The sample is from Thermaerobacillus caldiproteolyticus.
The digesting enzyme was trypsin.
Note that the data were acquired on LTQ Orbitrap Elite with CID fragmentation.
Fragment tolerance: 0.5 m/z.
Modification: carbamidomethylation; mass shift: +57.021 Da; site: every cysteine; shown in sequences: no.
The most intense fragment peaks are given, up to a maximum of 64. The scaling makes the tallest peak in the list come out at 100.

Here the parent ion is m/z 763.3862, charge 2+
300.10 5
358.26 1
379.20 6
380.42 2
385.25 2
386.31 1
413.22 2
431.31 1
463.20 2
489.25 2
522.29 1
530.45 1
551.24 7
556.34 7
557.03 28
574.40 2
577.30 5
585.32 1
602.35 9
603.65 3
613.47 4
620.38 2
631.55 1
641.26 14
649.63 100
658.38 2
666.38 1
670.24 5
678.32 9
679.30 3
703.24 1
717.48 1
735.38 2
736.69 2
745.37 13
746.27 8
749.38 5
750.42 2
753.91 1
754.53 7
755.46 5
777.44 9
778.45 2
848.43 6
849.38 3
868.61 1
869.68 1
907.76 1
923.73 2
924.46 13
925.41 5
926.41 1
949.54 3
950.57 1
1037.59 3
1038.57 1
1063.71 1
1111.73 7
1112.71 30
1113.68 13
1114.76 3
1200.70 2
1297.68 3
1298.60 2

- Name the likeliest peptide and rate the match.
  1) DIPYLFVTNNSSR: 99%

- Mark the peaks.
  y4 (463.20); b4 (489.25); y5 (577.30); b5 (602.35); y11 2+ (649.63); y6 (678.32); y6 isotope (679.30); b6 (749.38); b6 isotope (750.42); p-H2O 2+ (754.53); y7 (777.44); y7 isotope (778.45); b7 (848.43); b7 isotope (849.38); y8 (924.46); y8 isotope (925.41); b8 (949.54); b8 isotope (950.57); y9 (1037.59); y9 isotope (1038.57); y11 (1297.68); y11 isotope (1298.60)

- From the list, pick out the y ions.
  y4, y5, y6, y7, y8, y9 and y11.

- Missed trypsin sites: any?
  Missed sites: 0.

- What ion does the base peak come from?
  m/z 649.63, ion y11 2+, the last 11 residues (PYLFVTNNSSR), charge 2+.

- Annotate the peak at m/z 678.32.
  The signal at m/z 678.32 is annotated y6: the last 6 residues (TNNSSR), charge 1+.